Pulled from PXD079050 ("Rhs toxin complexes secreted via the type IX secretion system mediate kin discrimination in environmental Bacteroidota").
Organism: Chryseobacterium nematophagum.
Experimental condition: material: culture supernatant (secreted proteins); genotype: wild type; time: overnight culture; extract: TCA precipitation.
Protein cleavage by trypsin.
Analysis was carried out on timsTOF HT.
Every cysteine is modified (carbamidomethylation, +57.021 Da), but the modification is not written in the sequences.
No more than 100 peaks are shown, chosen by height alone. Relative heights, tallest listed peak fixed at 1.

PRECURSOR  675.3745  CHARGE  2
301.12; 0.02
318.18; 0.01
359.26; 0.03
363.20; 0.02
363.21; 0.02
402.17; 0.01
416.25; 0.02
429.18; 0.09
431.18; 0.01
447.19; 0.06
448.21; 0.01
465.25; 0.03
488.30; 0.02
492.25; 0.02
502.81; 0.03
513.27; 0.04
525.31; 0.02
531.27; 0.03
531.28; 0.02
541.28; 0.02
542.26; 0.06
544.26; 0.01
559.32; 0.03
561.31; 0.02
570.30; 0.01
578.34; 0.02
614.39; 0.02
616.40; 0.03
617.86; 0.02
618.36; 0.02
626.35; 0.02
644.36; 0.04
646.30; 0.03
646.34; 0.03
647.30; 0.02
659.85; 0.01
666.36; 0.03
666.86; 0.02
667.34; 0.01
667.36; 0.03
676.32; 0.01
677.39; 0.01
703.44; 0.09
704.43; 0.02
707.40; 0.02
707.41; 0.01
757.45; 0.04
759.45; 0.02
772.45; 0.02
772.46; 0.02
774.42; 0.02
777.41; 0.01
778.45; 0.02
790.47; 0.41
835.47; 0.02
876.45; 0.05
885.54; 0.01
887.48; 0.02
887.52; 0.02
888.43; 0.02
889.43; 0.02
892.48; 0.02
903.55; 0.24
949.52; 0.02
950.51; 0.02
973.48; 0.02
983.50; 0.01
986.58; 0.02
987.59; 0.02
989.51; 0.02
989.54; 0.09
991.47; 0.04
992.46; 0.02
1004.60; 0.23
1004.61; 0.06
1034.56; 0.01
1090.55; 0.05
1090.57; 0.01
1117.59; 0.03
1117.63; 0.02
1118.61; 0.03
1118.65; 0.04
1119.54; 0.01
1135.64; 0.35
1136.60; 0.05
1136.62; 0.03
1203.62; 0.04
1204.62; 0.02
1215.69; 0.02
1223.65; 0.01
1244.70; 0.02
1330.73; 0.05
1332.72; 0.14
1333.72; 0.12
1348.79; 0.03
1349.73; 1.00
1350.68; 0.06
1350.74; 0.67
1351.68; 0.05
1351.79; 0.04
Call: DVMTISSKEVLK
P(correct): 99%
Modifications: none; Elemental formula: C58H104N14O20S; Calculated monoisotopic mass: 1348.7272 Da; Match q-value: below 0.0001; Residues whose order the peaks leave open: none
Ions assigned: 359.26 y3, 429.18 b4-H2O, 447.19 b4, 488.30 y4, 502.81 y9++, 542.26 b5-H2O, 559.32 y10-H2O++, 616.40 y5, 617.86 y11++, 618.36 y11++ M+1, 666.36 prec-H2O++, 666.86 prec-H2O++ M+1, 667.36 prec-H2O++ M+2, 703.44 y6, 772.46 y7-H2O, 790.47 y7, 885.54 y8-H2O, 903.55 y8, 973.48 b9-H2O, 986.58 y9-H2O, 987.59 y9-H2O M+1, 991.47 b9, 1004.60 y9, 1090.55 b10, 1117.63 y10-H2O, 1118.61 y10-NH3, 1135.64 y10, 1203.62 b11, 1204.62 b11 M+1, 1349.73 prec, 1350.74 prec M+1